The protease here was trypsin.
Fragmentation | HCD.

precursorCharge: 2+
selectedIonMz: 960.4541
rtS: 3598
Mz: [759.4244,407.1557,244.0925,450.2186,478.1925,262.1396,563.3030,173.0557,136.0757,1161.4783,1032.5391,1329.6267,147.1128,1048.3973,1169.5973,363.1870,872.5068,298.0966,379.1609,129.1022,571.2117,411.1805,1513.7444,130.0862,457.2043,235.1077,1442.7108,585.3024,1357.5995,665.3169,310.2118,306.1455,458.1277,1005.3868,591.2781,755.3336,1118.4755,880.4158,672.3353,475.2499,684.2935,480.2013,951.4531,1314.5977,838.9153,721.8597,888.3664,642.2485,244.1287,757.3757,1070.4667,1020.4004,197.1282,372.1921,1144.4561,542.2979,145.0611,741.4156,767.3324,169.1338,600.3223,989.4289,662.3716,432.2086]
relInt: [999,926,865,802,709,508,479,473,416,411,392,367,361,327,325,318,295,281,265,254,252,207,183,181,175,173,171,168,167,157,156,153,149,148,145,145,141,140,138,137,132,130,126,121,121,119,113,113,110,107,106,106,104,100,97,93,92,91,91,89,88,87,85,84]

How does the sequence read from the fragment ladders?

Neutral mass 1918.894 Da (precursor m/z 960.4541, 2+).

y series from the C-terminal end, starting value H2O + H+ (19.018):
y1 147.1128: +128.0950 = K
y2 262.1396: +115.0268 = D
y3 363.1870: +101.0474 = T
y4 450.2186: +87.0316 = S
y5 563.3030: +113.0844 = L/I
y6 662.3716: +99.0686 = V
y7 759.4244: +97.0528 = P
y8 872.5068: +113.0824 = L/I
y9 1032.5391: +160.0323 = C(+57.02)
y10 1169.5973: +137.0582 = H
y11 1329.6267: +160.0294 = C(+57.02)
y12 1442.7108: +113.0841 = L/I
y13 1513.7444: +71.0336 = A
From the final y ion to the whole peptide (MH+): 406.16 = an unassigned stretch

We read the b series from the N-terminus, starting from a proton (1.007):
b? 173.0557: +172.0484 = possibly D + G (order not shown)
b? 244.0925: +71.0368 = A
b? 407.1557: +163.0632 = Y
b? 478.1925: +71.0368 = A
b? 591.2781: +113.0856 = L/I
b? 888.3664: +297.0883 = possibly C(+57.02) + H (order not shown)
b? 1048.3973: +160.0309 = C(+57.02)
b? 1161.4783: +113.0810 = L/I
b? 1357.5995: +196.1212 = possibly P + V (order not shown)

Putting the steps together: [172.0484]AYALC[+57.0215]HC[+57.0215]LPVLSTDK. This is not a full sequence. L is written for L/I.

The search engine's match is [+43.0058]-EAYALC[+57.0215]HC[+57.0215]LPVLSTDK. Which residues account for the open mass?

[+43.0058]-E accounts for the 172.0484 gap (calc. 172.048).
The peptide's calculated mass is 1918.892 Da.

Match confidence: 99%
Marked peaks: 129.1022 [y1-H2O+] | 130.0862 [y1-NH3+] | 136.0757 [imm(Y)] | 145.0611 [a1+] | 147.1128 [y1+] | 169.1338 [internal PV-CO] | 173.0557 [b1+] | 197.1282 [internal PV] | 235.1077 [internal AY] | 244.0925 [b2+] | 244.1287 [y2-H2O+] | 262.1396 [y2+] | 298.0966 [internal C[+57.0215]H] | 306.1455 [internal AYA] | 310.2118 [internal LPV] | 363.1870 [y3+] | 379.1609 [a3+] | 407.1557 [b3+] | 411.1805 [internal LC[+57.0215]H] | 432.2086 [y4-H2O+] | 450.2186 [y4+] | 458.1277 [internal C[+57.0215]HC[+57.0215]] | 478.1925 [b4+] | 563.3030 [y5+] | 571.2117 [internal LC[+57.0215]HC[+57.0215]] | 585.3024 [y10++] | 591.2781 [b5+] | 662.3716 [y6+] | 665.3169 [y11++] | 721.8597 [y12++] | 741.4156 [y7-H2O+] | 757.3757 [y13++] | 759.4244 [y7+] | 838.9153 [y14++] | 872.5068 [y8+] | 888.3664 [b7+] | 951.4531 [precursor-H2O++] | 1020.4004 [a8+] | 1032.5391 [y9+] | 1048.3973 [b8+] | 1161.4783 [b9+] | 1169.5973 [y10+] | 1329.6267 [y11+] | 1357.5995 [b11+] | 1442.7108 [y12+] | 1513.7444 [y13+]